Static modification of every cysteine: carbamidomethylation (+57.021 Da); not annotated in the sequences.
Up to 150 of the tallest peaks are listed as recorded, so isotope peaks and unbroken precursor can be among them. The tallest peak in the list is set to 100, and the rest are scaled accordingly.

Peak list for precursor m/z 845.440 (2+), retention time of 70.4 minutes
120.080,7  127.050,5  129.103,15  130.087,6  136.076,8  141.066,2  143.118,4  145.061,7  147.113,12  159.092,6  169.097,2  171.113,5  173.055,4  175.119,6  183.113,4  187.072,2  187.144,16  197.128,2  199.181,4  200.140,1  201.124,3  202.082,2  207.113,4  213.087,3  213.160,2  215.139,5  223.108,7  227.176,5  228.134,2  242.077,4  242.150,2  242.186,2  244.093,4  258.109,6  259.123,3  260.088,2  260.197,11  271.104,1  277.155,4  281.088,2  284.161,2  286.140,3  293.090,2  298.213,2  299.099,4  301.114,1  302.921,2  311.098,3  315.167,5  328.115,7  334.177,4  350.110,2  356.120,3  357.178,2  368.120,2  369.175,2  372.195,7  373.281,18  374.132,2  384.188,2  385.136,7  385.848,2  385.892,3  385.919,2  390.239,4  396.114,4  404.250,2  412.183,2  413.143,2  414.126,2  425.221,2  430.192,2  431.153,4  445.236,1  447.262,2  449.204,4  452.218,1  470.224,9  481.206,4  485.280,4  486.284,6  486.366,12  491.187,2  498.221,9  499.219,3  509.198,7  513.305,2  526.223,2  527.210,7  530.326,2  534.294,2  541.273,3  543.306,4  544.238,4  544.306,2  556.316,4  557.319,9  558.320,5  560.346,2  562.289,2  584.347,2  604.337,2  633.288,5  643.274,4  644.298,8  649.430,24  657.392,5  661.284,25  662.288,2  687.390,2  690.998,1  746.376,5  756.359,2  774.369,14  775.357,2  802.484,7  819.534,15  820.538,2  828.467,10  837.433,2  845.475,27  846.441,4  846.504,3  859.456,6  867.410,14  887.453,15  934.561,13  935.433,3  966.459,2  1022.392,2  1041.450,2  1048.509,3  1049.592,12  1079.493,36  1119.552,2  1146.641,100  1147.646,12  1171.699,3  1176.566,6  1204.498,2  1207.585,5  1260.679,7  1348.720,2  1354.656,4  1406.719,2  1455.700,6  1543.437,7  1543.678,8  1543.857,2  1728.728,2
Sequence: LGN(+0.98)GSNPDDGIYILLK
Confidence: 99%
Could also be: n/a
Theoretical neutral mass: 1688.8621 Da
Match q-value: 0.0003
Interpreted peaks:
- y1, 147.113
- y2, 260.197
- y3, 373.281
- y4, 486.366
- y5, 649.430
- y7, 819.534
- y8, 934.561
- y9, 1049.592
- y10, 1146.641
- y11, 1260.679
- b2, 171.113
- b3, 286.140
- b5, 430.192
- b6, 544.238
- b11, 1041.450
- y1-H2O, 129.103
- y1-NH3, 130.087
- y2-H2O, 242.186
- b5-H2O, 412.183
- b6-H2O, 526.223
- b6-NH3, 527.210
- a2, 143.118
- int. N(+0.98)GS-H2O, 242.077
- int. N(+0.98)GS, 260.088
- int. PDD, 328.115
- int. GIY, 334.177
- int. N(+0.98)GSN, 374.132
- int. PDDG, 385.136
- int. IYI, 390.239
- int. GIYI, 447.262
- int. DGIY, 449.204
- int. PDDGI, 498.221
- int. PDDGIY, 661.284
- imm(Y), 136.076
- int. PDDGI isotope, 499.219
- int. PDDGIY isotope, 662.288
- y7 isotope, 820.538
- y10 isotope, 1147.646

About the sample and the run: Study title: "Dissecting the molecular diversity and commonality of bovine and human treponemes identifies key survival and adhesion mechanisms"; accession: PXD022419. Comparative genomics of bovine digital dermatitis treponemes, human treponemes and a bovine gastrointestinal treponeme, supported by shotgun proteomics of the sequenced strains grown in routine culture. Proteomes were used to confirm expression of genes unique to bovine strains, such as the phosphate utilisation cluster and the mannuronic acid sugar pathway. Conditions of this sample: organism: Treponema phagedenis; material: cell pellet. The peptides result from digestion with trypsin. These spectra were measured on Q Exactive.